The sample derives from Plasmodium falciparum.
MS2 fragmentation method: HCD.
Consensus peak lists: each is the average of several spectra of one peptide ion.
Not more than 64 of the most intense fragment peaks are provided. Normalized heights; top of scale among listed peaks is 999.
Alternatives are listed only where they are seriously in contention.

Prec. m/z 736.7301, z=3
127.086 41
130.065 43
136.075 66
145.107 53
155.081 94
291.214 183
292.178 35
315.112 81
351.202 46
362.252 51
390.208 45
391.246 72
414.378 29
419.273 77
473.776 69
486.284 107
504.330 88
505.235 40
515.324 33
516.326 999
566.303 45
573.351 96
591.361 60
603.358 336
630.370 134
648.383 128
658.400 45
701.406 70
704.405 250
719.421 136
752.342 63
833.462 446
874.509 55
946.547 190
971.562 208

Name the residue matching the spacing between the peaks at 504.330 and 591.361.
A difference of 87.031 is observed; it matches serine (S), residue mass 87.032.

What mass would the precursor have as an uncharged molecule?
Mass (neutral) 2207.168 Da, computed as (m/z − 1.00728) × 3.

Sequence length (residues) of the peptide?
The peptide has 19 residues.

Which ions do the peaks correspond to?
{"291.214": "y1", "362.252": "y2", "419.273": "y3", "516.326": "y4", "603.358": "y5", "704.405": "y6", "874.509": "y8", "971.562": "y9", "486.284": "y9^2", "566.303": "y10^2", "292.178": "b1", "391.246": "b2", "504.330": "b3", "591.361": "b4", "648.383": "b5", "719.421": "b6", "833.462": "b7", "946.547": "b8", "573.351": "b4-H2O", "630.370": "b5-H2O", "701.406": "b6-H2O", "127.086": "internal PG-CO", "155.081": "internal PG", "315.112": "internal C(cam)PG", "145.107": "whole tag"}

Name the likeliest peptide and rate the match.
(itraq4)-FVLSGANIMC(cam)PGLTSPGAK(itraq4) (confidence 0.99)

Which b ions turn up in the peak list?
b1, b2, b3, b4, b5, b6, b7 and b8.

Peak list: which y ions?
y1, y2, y3, y4, y5, y6, y8, y9 and y10.

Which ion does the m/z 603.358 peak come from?
Ion y5 is the peak at m/z 603.358: the last 5 residues (SPGAK), charge 1+.